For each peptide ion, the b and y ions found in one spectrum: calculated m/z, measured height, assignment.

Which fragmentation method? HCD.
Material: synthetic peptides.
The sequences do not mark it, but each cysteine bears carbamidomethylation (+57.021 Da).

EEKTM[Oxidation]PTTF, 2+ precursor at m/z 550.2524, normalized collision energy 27
MZ 934.419 | relInt 19 | ann b8;
MZ 841.412 | relInt 26 | ann y7;
MZ 833.371 | relInt 23 | ann b7;
MZ 635.271 | relInt 25 | ann b5;
MZ 467.713 | relInt 6 | ann b8++;
MZ 465.234 | relInt 61 | ann y4;
MZ 417.189 | relInt 4 | ann b7++;
MZ 387.187 | relInt 3 | ann b3;
MZ 267.134 | relInt 100 | ann y2;
MZ 259.092 | relInt 6 | ann b2;
MZ 166.086 | relInt 98 | ann y1

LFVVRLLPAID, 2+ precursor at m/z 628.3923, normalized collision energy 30
MZ 1142.693 | relInt 3 | ann y10;
MZ 1122.740 | relInt 3 | ann b10;
MZ 1009.656 | relInt 100 | ann b9;
MZ 995.625 | relInt 22 | ann y9;
MZ 896.556 | relInt 14 | ann y8;
MZ 841.566 | relInt 91 | ann b7;
MZ 797.488 | relInt 4 | ann y7;
MZ 728.482 | relInt 14 | ann b6;
MZ 615.398 | relInt 6 | ann b5;
MZ 528.303 | relInt 3 | ann y5;
MZ 505.331 | relInt 9 | ann b9++;
MZ 469.813 | relInt 12 | ann b8++;
MZ 448.782 | relInt 7 | ann y8++;
MZ 421.287 | relInt 6 | ann b7++;
MZ 415.219 | relInt 56 | ann y4;
MZ 364.745 | relInt 3 | ann b6++;
MZ 360.228 | relInt 3 | ann b3;
MZ 318.166 | relInt 2 | ann y3;
MZ 261.160 | relInt 18 | ann b2;
MZ 247.129 | relInt 33 | ann y2;
MZ 134.045 | relInt 4 | ann y1

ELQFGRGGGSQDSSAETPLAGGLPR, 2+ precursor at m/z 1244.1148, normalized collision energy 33
MZ 1756.846 | relInt 9 | ann y19;
MZ 1707.757 | relInt 8 | ann b17;
MZ 1699.825 | relInt 4 | ann y18;
MZ 1642.803 | relInt 3 | ann y17;
MZ 1606.709 | relInt 15 | ann b16;
MZ 1585.782 | relInt 4 | ann y16;
MZ 1498.750 | relInt 4 | ann y15;
MZ 1477.667 | relInt 4 | ann b15;
MZ 1406.630 | relInt 4 | ann b14;
MZ 1370.691 | relInt 7 | ann y14;
MZ 1319.597 | relInt 4 | ann b13;
MZ 1255.664 | relInt 100 | ann y13;
MZ 1232.565 | relInt 97 | ann b12;
MZ 1179.594 | relInt 31 | ann y24++;
MZ 1168.632 | relInt 10 | ann y12;
MZ 1123.051 | relInt 4 | ann y23++;
MZ 1117.538 | relInt 5 | ann b11;
MZ 1081.600 | relInt 7 | ann y11;
MZ 1059.022 | relInt 5 | ann y22++;
MZ 1010.563 | relInt 7 | ann y10;
MZ 985.488 | relInt 4 | ann y21++;
MZ 881.520 | relInt 35 | ann y9;
MZ 854.382 | relInt 2 | ann b17++;
MZ 803.858 | relInt 3 | ann b16++;
MZ 788.405 | relInt 3 | ann b7;
MZ 780.473 | relInt 29 | ann y8;
MZ 731.383 | relInt 11 | ann b6;
MZ 570.336 | relInt 8 | ann y6;
MZ 499.299 | relInt 11 | ann y5;
MZ 442.277 | relInt 4 | ann y4;
MZ 385.256 | relInt 6 | ann y3;
MZ 371.193 | relInt 9 | ann b3;
MZ 272.172 | relInt 17 | ann y2;
MZ 175.119 | relInt 9 | ann y1

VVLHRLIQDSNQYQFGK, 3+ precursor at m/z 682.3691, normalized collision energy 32
MZ 1214.544 | relInt 5 | ann y10;
MZ 1086.485 | relInt 17 | ann y9;
MZ 1074.642 | relInt 4 | ann b9;
MZ 973.516 | relInt 15 | ann y16++;
MZ 971.458 | relInt 19 | ann y8;
MZ 923.982 | relInt 100 | ann y15++;
MZ 884.426 | relInt 10 | ann y7;
MZ 867.440 | relInt 54 | ann y14++;
MZ 847.952 | relInt 4 | ann b14++;
MZ 831.556 | relInt 8 | ann b7;
MZ 798.910 | relInt 19 | ann y13++;
MZ 783.923 | relInt 5 | ann b13++;
MZ 770.383 | relInt 8 | ann y6;
MZ 718.472 | relInt 8 | ann b6;
MZ 702.391 | relInt 23 | ann b12++;
MZ 642.325 | relInt 20 | ann y5;
MZ 638.362 | relInt 11 | ann b11++;
MZ 537.825 | relInt 14 | ann b9++;
MZ 480.311 | relInt 8 | ann b8++;
MZ 479.261 | relInt 13 | ann y4;
MZ 449.287 | relInt 4 | ann b4;
MZ 416.282 | relInt 5 | ann b7++;
MZ 359.740 | relInt 10 | ann b6++;
MZ 351.203 | relInt 38 | ann y3;
MZ 204.134 | relInt 30 | ann y2;
MZ 199.144 | relInt 55 | ann b2;
MZ 147.113 | relInt 19 | ann y1

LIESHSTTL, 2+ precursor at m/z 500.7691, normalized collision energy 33
MZ 887.447 | relInt 34 | ann y8;
MZ 869.436 | relInt 15 | ann b8;
MZ 774.363 | relInt 100 | ann y7;
MZ 768.389 | relInt 8 | ann b7;
MZ 667.341 | relInt 9 | ann b6;
MZ 645.320 | relInt 23 | ann y6;
MZ 580.309 | relInt 7 | ann b5;
MZ 558.288 | relInt 23 | ann y5;
MZ 444.227 | relInt 3 | ann y8++;
MZ 421.229 | relInt 6 | ann y4;
MZ 233.150 | relInt 23 | ann y2;
MZ 227.175 | relInt 41 | ann b2;
MZ 132.102 | relInt 30 | ann y1

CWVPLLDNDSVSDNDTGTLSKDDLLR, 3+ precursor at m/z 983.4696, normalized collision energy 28
MZ 1649.798 | relInt 15 | ann y15;
MZ 1447.739 | relInt 12 | ann y13;
MZ 1387.645 | relInt 8 | ann b25++;
MZ 1301.646 | relInt 23 | ann y24++;
MZ 1252.112 | relInt 77 | ann y23++;
MZ 1218.669 | relInt 15 | ann y11;
MZ 1203.585 | relInt 12 | ann y22++;
MZ 1147.043 | relInt 8 | ann y21++;
MZ 1090.501 | relInt 15 | ann y20++;
MZ 1032.988 | relInt 8 | ann y19++;
MZ 918.453 | relInt 12 | ann y17++;
MZ 846.468 | relInt 19 | ann y7;
MZ 825.402 | relInt 15 | ann y15++;
MZ 724.373 | relInt 12 | ann y13++;
MZ 631.341 | relInt 8 | ann y5;
MZ 609.838 | relInt 8 | ann y11++;
MZ 516.314 | relInt 8 | ann y4;
MZ 446.186 | relInt 38 | ann b3;
MZ 401.287 | relInt 12 | ann y3;
MZ 347.117 | relInt 100 | ann b2;
MZ 175.119 | relInt 27 | ann y1